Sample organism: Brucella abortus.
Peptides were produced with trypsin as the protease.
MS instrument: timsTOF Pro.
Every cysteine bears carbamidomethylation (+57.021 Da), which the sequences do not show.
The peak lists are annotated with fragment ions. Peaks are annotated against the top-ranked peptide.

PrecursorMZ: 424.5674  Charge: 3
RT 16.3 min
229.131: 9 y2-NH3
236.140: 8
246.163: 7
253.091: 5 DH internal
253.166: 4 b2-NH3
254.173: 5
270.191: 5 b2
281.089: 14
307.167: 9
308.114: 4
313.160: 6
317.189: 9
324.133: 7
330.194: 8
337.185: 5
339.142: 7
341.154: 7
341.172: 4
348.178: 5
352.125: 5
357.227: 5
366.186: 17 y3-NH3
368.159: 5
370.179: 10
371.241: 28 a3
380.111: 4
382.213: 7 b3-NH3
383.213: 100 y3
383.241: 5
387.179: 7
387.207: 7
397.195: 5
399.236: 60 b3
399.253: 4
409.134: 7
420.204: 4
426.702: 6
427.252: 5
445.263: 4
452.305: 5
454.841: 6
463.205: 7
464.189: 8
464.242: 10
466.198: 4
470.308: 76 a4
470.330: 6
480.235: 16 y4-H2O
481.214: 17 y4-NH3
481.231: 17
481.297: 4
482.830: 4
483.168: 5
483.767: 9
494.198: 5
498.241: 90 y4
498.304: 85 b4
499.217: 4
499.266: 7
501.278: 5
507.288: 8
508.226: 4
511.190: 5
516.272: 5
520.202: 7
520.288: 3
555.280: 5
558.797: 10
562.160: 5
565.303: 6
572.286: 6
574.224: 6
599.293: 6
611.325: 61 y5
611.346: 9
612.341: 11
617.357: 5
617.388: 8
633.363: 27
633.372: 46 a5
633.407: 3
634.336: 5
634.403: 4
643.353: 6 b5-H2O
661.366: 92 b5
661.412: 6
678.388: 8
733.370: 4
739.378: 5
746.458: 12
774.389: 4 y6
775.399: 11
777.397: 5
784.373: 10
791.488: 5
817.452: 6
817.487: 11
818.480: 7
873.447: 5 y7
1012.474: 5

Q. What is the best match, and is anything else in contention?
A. LREVYLDHAR
P(correct): 99%

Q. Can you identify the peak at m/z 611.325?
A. m/z 611.325 = y5; the last 5 residues (LDHAR), charge 1+.

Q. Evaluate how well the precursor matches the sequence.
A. The error is +1.7 ppm, given a calculated m/z of 424.5667.

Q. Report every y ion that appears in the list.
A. y3, y4, y5, y6 and y7.